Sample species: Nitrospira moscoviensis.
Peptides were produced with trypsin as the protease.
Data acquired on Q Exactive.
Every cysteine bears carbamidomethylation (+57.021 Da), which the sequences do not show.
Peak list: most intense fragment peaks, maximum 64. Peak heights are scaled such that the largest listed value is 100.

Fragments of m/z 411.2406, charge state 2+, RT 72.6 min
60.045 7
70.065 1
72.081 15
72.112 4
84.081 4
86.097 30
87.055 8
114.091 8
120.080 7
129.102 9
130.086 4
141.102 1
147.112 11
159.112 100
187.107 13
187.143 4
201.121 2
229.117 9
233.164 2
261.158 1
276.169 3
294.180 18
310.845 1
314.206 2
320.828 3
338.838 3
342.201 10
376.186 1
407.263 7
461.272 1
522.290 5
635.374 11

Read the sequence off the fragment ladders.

With m/z 411.2406 and charge 2+, the precursor has a neutral mass of 820.467 Da.

y fragments, read from the C-terminus, starting with one water and one proton (19.018):
y1 147.112: +128.094 = K
y2 294.180: +147.068 = F
y3 407.263: +113.083 = L/I
y4 522.290: +115.027 = D
y5 635.374: +113.084 = L/I
What is left from the last y ion to MH+: 186.10 = a gap consistent with S + V

Result: {186.10}LDLFK, incomplete where a mass is shown. Mass does not tell L from I, so L stands for either.

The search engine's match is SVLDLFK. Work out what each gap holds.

- SV: calculated 186.100, observed 186.10
Its calculated mass is 820.469 Da, and the precursor gives 820.467.

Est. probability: 0.99
Peak identities:
147.112 → y1
294.180 → y2
407.263 → y3
522.290 → y4
635.374 → y5
187.107 → b2
129.102 → y1-H2O
130.086 → y1-NH3
276.169 → y2-H2O
60.045 → a1
159.112 → a2
201.121 → internal LD-CO
229.117 → internal LD
233.164 → internal LF-CO
261.158 → internal LF
342.201 → internal LDL
376.186 → internal DLF
72.081 → Imm-V
84.081 → Imm-K-NH3
86.097 → Imm-L/I
120.080 → Imm-F